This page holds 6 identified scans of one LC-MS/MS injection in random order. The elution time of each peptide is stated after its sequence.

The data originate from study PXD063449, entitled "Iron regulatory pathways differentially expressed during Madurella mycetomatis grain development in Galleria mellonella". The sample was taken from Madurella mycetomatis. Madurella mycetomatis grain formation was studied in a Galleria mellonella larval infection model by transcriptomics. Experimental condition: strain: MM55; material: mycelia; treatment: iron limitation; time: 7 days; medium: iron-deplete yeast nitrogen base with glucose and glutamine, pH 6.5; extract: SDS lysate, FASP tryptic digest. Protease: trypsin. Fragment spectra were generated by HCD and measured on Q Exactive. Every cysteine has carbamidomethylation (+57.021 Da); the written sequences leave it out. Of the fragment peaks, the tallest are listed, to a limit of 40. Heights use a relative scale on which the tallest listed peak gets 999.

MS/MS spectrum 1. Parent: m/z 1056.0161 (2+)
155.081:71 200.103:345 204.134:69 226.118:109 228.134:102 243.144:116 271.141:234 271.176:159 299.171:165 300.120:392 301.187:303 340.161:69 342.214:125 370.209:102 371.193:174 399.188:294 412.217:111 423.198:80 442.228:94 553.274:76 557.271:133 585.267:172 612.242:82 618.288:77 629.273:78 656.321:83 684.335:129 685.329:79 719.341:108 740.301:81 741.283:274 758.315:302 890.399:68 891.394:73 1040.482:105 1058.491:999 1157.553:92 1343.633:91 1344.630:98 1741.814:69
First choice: AGAVAPSDVWVPAGNTGMEPGK [confident, 99%]
Peak labels:
y11+	1058.491
int PSD	300.120
b3+	200.103
y3+	301.187
int PSDV	399.188
int PSDVW	585.267
b4+	299.171
a4+	271.176
int PSDVWV	684.335
a5+	342.214
y4-H2O+	412.217
int PAG	226.118
y7+	719.341
y11-H2O+	1040.482
int GAV	228.134
b5+	370.209
y13+ isotope	1344.630
y12+	1157.553
y13+	1343.633
y6+	618.288
y9+ isotope	891.394
int PG	155.081
y17+	1741.814
y2+	204.134
int PAGN	340.161
y9+	890.399
Recorded at 53.1 min

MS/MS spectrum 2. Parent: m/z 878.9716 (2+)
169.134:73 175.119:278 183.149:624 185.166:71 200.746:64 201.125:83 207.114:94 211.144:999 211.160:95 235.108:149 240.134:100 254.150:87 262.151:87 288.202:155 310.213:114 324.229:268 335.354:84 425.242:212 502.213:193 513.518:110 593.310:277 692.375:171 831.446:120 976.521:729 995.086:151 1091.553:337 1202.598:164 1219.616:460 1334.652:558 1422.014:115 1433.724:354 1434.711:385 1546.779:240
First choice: LPIVDQDGNLVSMISR [fairly confident, 90%]
Peak labels:
b2+	211.144
y9+	976.521
a2+	183.149
y12+	1334.652
y11+	1219.616
y13+	1433.724
y10+	1091.553
y1+	175.119
y5+	593.310
b3+	324.229
y14+	1546.779
int PIVD	425.242
y6+	692.375
y11-NH3+	1202.598
int PIV	310.213
y2+	262.151
int IS	201.125
Recorded at 72.3 min

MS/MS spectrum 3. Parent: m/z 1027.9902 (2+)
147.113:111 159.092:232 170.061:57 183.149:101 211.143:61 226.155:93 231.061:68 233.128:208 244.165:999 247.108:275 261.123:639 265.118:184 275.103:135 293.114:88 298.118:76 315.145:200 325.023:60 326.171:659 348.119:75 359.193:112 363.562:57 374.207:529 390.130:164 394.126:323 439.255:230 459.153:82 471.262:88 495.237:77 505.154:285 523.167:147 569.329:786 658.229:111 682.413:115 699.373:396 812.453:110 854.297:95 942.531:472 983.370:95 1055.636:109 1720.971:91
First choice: EYDDYWQIPYLPLDPK [confident, 99%]
Peak labels:
y2+	244.165
y5+	569.329
int PLD	326.171
int PY	261.123
int IPY	374.207
y8+	942.531
int PYLPLD	699.373
int YDD	394.126
b4-H2O+	505.154
immonium W	159.092
int LPLD	439.255
int PY-CO	233.128
int WQ	315.145
a2+	265.118
b3-H2O+	390.130
b4+	523.167
b2-H2O+	275.103
y6+	682.413
y3+	359.193
y1+	147.113
int IP-CO	183.149
b6-H2O+	854.297
y2-H2O+	226.155
int PYLP	471.262
b2+	293.114
int DD	231.061
int IP	211.143
Recorded at 91.8 min

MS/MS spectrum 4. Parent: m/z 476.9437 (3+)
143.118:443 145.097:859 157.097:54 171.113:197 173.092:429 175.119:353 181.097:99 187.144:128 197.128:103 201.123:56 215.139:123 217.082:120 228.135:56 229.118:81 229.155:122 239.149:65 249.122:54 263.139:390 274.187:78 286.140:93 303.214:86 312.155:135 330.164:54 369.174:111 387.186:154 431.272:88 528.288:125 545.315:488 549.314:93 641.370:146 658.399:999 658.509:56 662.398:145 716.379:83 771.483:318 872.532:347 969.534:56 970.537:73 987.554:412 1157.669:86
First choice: TAVGLDTILNQKR [confident, 99%]
Peak labels:
y5+	658.399
a2+	145.097
y4+	545.315
int AV-CO	143.118
b2+	173.092
y8+	987.554
y1+	175.119
y7+	872.532
y6+	771.483
int AV	171.113
int GLDT	387.186
y5-NH3+	641.370
int LDT-H2O	312.155
int TI-CO	187.144
y4-NH3+	528.288
int TI	215.139
int DT	217.082
int TI-H2O	197.128
int GLD	286.140
y3+	431.272
y2+	303.214
y10+	1157.669
int LD	229.118
y8-NH3+	970.537
int LD-CO	201.123
int LN	228.135
int VG	157.097
int LDT	330.164
Recorded at 40.4 min

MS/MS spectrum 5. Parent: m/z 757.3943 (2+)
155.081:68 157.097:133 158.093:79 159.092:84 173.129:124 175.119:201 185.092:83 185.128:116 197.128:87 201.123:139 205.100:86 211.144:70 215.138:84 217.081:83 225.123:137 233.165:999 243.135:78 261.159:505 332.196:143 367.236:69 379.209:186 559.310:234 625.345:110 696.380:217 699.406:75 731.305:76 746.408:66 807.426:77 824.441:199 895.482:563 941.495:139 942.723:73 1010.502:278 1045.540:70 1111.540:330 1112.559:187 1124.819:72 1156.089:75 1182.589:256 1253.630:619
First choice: FIAATDAQAFVGFR [confident, 99%]
Peak labels:
a2+	233.165
y12+	1253.630
y8+	895.482
b2+	261.159
y10+	1111.540
y9+	1010.502
y11+	1182.589
y6+	696.380
y1+	175.119
y7+	824.441
y3+	379.209
b3+	332.196
int VG	157.097
int IA	185.128
y5+	625.345
int TD	217.081
y1-NH3+	158.093
Recorded at 64.1 min

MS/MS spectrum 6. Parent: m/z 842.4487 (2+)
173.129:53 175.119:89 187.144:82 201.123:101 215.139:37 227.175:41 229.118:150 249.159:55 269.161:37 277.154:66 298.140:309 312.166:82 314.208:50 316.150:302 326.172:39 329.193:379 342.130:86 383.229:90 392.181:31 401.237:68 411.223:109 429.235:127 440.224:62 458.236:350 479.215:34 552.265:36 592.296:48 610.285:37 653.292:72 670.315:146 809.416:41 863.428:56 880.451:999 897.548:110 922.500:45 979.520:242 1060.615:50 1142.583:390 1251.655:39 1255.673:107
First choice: LDSLIYVPLPDEPGR [confident, 99%]
Peak labels:
y8+	880.451
y10+	1142.583
y3+	329.193
y4+	458.236
b3-H2O+	298.140
b3+	316.150
y9+	979.520
b2+	229.118
y6+	670.315
b4+	429.235
b4-H2O+	411.223
y11+	1255.673
a2+	201.123
y1+	175.119
int PDE	342.130
y3-NH3+	312.166
y6-NH3+	653.292
a4+	401.237
int IY	277.154
y4-H2O+	440.224
y8-NH3+	863.428
int IY-CO	249.159
int SLI	314.208
int LI	227.175
int LPD	326.172
int PLPDE	552.265
Likely also present: TLTAVHDAILTDLVYPVEIVGKR [z=3] - b2+ 215.139, b8+ 809.416, y8+ 897.548, b9+ 922.500, y9+ 1060.615, b12+ 1251.655
Recorded at 74.2 min